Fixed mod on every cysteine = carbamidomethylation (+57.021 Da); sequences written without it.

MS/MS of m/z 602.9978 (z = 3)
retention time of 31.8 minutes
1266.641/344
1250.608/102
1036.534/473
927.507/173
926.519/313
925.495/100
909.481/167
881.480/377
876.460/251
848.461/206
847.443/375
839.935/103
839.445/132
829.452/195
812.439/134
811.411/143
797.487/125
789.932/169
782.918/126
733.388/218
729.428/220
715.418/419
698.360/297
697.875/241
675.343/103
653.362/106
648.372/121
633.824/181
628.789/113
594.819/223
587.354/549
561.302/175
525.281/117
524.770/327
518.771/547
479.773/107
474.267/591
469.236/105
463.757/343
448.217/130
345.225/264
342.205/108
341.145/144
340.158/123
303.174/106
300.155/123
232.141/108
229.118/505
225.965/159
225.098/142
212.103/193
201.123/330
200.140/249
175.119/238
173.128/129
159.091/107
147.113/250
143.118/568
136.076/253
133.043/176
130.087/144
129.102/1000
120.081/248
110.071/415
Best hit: IDLAKPDQPNQIELGR (0.99)
PTMs: none | Formula: C78H131N23O26 | Mass error: +4.4 ppm | Bond coverage: 13 of 15 | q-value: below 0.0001 | Order not shown by the fragments: P6-Q8
Peak assignments: 474.267 = y4, 587.354 = y5, 229.118 = b2, 715.418 = y6, 881.480 = b8, 847.443 = y15(2+), 1266.641 = y11, 463.757 = y8(2+), 201.123 = a2, 926.519 = y8, 345.225 = y3, 200.140 = AK internal, 697.875 = y12(2+), 175.119 = y1, 733.388 = y13(2+), 829.452 = y7, 212.103 = PN internal, 633.824 = y11(2+), 789.932 = y14(2+), 909.481 = y8-NH3, 341.145 = PDQ internal, 812.439 = y7-NH3, 300.155 = DLA internal, 342.205 = b3, 232.141 = y2

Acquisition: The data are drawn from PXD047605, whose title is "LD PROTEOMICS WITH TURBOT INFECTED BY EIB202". Sample origin: Scophthalmus maximus. Sample details: material: liver lipid droplets; time: 48 hours post-injection; treatment: PBS injection (control). Digestion: trypsin. Mass spectrometer Q Exactive HF, fragmentation HCD.